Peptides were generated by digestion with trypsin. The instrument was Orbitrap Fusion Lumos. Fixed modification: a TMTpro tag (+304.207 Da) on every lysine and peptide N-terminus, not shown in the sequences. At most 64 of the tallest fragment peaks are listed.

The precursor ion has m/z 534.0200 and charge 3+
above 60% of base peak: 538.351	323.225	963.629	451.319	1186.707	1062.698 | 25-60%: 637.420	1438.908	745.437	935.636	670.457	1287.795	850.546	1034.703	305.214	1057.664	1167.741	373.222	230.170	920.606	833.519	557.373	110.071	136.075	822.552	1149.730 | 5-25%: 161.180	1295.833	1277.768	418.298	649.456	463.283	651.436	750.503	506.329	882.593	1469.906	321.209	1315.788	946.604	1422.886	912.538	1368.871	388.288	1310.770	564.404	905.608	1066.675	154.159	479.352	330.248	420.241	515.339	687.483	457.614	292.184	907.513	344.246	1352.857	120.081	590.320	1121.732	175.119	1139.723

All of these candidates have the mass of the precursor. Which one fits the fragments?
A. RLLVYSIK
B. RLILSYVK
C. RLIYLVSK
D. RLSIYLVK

Option C: RLIYLVSK.

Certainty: almost certain, 98%
Fragment annotation: 136.075 is imm Y, 305.214 is intact tag, 344.246 is b3^2, 451.319 is y1, 538.351 is y2, 557.373 is b2-NH3, 637.420 is y3, 670.457 is b3-NH3, 687.483 is b3, 750.503 is y4, 822.552 is a4, 833.519 is b4-NH3, 850.546 is b4, 935.636 is a5, 946.604 is b5-NH3, 963.629 is b5, 1034.703 is a6, 1062.698 is b6, 1121.732 is y7-H2O, 1149.730 is b7